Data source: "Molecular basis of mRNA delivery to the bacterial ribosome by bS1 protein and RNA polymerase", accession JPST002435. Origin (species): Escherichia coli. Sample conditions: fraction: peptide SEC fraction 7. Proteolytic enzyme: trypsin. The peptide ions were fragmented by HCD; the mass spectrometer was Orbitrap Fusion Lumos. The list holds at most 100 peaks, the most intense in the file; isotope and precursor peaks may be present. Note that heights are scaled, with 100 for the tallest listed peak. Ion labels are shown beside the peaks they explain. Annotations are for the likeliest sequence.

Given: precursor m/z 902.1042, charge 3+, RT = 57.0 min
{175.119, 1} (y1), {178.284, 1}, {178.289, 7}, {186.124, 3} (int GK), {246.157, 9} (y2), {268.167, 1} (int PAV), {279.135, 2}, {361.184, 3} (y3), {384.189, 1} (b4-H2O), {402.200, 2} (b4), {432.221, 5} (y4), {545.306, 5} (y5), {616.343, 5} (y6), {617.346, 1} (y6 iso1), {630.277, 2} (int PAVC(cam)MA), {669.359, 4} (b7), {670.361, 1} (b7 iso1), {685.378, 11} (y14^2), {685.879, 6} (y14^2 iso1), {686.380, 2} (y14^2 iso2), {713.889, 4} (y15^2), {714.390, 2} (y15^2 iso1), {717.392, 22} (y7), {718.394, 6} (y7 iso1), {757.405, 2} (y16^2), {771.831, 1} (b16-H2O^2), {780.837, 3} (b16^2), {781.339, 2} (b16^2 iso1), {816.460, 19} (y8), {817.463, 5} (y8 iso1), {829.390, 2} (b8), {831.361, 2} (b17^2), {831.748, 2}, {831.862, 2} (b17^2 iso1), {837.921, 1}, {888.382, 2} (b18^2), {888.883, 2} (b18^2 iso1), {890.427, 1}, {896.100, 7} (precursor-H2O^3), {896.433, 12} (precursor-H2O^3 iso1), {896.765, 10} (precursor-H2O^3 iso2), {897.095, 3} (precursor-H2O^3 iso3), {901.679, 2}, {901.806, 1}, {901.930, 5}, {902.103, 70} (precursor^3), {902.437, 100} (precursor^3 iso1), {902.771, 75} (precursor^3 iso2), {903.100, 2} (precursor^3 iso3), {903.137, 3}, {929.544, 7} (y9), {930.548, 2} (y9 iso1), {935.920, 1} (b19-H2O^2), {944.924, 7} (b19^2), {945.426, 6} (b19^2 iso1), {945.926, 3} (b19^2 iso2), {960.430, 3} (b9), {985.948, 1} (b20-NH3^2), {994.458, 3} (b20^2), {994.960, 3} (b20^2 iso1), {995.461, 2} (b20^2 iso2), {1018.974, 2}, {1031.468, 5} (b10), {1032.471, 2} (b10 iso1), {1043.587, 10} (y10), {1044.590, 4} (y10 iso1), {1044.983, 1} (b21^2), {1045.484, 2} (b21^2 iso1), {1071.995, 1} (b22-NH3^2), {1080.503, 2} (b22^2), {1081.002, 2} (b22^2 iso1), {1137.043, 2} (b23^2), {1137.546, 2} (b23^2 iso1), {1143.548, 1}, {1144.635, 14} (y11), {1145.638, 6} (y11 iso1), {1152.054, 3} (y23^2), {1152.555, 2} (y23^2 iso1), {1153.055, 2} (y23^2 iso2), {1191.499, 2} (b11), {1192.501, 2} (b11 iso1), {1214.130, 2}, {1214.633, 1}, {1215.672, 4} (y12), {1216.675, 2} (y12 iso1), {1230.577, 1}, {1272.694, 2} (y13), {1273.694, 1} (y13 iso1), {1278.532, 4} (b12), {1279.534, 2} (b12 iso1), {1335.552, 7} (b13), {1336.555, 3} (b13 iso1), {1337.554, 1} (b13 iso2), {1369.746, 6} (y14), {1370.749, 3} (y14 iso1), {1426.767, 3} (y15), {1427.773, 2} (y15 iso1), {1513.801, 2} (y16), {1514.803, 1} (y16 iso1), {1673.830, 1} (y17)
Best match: TDGKPAVC(cam)MAC(cam)SGPGATNLVTAIADAR
Confidence: 99%
Alternatives: nothing close
Monoisotopic mass: 2703.2779 Da
Precursor mass error: +4.8 ppm
Matched intensity: 94%
Bonds covered: 21 of 26
Protein: Acetolactate synthase isozyme 1 large subunit (ilvB, P08142)
Position in protein: 73-99